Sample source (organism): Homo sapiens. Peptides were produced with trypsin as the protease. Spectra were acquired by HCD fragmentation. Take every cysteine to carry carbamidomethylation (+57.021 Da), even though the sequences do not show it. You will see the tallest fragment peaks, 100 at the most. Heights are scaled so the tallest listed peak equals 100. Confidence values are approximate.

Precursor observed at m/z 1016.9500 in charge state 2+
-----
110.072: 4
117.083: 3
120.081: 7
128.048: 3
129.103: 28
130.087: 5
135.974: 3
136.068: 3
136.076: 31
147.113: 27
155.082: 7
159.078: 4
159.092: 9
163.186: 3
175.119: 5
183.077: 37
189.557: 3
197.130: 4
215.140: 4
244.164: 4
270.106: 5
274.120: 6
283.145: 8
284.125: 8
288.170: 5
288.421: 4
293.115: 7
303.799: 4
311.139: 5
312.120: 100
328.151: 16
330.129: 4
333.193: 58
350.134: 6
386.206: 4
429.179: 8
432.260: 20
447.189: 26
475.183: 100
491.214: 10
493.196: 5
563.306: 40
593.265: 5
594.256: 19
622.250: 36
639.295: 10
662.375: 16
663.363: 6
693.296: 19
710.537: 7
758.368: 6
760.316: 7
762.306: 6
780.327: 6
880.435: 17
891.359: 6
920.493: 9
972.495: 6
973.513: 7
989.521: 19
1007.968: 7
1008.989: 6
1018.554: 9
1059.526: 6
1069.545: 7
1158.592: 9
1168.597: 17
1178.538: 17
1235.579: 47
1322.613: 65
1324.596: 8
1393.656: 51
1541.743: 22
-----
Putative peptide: (+42.01)-TGEYFASGGSDEQVMVWK
Posterior probability: 90%
Modifications: acetylation on the N-terminus
Monoisotopic mass: 2031.8884 Da
Error: -1.5 ppm
Neutral mass: 2031.885 Da
Stretches of unproven order: T1-E3, G9-Q13
What each peak is:
ion	m/z
immonium F	120.081
y1-H2O	129.103
y1-NH3	130.087
immonium Y	136.076
y1	147.113
internal-AS	159.078
immonium W	159.092
b2-H2O	183.077
internal-YF-CO	283.145
internal-EY	293.115
internal-YF	311.139
b3-H2O	312.120
b3	330.129
y2	333.193
internal-GEY	350.134
y3	432.260
b4-H2O	475.183
b4	493.196
y4	563.306
b5-H2O	622.250
y5	662.375
b6-H2O	693.296
b7-H2O	780.327
prec-H2O++	1007.968
y10	1178.538
y11	1235.579
y12	1322.613
y13	1393.656